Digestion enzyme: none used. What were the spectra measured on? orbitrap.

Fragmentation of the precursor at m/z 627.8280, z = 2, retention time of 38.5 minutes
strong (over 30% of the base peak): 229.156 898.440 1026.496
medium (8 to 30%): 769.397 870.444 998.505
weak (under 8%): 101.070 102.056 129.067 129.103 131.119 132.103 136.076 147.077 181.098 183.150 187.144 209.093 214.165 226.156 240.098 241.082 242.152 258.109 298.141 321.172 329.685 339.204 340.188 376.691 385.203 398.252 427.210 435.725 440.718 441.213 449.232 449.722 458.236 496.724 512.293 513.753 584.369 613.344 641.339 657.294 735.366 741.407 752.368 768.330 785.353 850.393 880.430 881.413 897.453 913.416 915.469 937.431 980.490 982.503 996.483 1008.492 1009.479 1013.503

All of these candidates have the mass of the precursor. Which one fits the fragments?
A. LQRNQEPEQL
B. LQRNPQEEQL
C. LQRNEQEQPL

LQRNEQEQPL, candidate C. Number of matched b and y ions: 7 for A, 5 for B and 14 for C.

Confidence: firm
Annotation: 132.103 [y1], 229.156 [y2], 1013.503 [y8], 242.152 [b2], 398.252 [b3], 512.293 [b4], 641.339 [b5], 321.172 [b5 2+], 769.397 [b6], 385.203 [b6 2+], 898.440 [b7], 449.722 [b7 2+], 1026.496 [b8], 513.753 [b8 2+], 339.204 [y3-H2O], 340.188 [y3-NH3], 996.483 [y8-NH3], 752.368 [b6-NH3], 376.691 [b6-NH3 2+], 880.430 [b7-H2O], 881.413 [b7-NH3], 440.718 [b7-H2O 2+], 441.213 [b7-NH3 2+], 1008.492 [b8-H2O], 1009.479 [b8-NH3], 613.344 [a5], 741.407 [a6], 870.444 [a7], 998.505 [a8], 240.098 [int(EQ-H2O)], 258.109 [int(EQ)], 101.070 [imm Q], 102.056 [imm E]